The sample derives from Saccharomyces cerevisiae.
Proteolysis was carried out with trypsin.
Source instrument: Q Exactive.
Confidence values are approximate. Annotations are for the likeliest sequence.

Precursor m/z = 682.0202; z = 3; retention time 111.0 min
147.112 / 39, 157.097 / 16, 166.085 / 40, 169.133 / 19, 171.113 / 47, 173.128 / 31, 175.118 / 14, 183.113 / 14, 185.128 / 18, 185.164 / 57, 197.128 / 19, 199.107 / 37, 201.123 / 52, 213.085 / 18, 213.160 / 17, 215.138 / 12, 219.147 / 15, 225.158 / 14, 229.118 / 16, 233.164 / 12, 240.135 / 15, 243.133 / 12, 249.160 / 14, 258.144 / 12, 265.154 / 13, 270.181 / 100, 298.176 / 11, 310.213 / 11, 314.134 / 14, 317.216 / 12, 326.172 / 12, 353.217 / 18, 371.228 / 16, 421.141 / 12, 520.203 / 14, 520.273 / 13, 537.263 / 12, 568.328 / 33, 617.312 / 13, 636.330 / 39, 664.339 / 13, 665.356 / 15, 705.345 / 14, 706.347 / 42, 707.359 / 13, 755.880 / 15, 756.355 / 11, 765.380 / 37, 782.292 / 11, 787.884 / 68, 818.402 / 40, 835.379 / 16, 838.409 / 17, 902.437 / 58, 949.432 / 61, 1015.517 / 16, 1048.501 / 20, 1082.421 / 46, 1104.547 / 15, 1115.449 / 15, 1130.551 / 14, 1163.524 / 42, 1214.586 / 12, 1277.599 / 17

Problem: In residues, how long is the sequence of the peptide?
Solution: Its length is 19 residues.

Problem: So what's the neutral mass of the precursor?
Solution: (m/z − 1.00728) × 3 = 2043.039 Da.

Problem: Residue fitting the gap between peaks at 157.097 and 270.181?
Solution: The spacing of 113.084 matches leucine or isoleucine (L/I), whose residue mass is 113.084.

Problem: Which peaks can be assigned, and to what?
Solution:
| m/z | ion |
|---|---|
| 147.112 | y1 +K |
| 317.216 | y3 +GI |
| 664.339 | y6 +SEM |
| 765.380 | y7 +T |
| 902.437 | y8 +H |
| 1015.517 | y9 +I |
| 1130.551 | y10 +D |
| 1277.599 | y11 +M(ox) |
| 787.884 | y14^2 +PTV |
| 838.409 | y15^2 +T |
| 157.097 | b2 +VG |
| 270.181 | b3 +L |
| 755.880 | y14-CH4SO^2 |
| 298.176 | internal VTP |
| 371.228 | internal GLVT |

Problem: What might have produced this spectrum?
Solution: VGLVTPTVM(ox)DIHTSEMGIK
Estimated confidence: high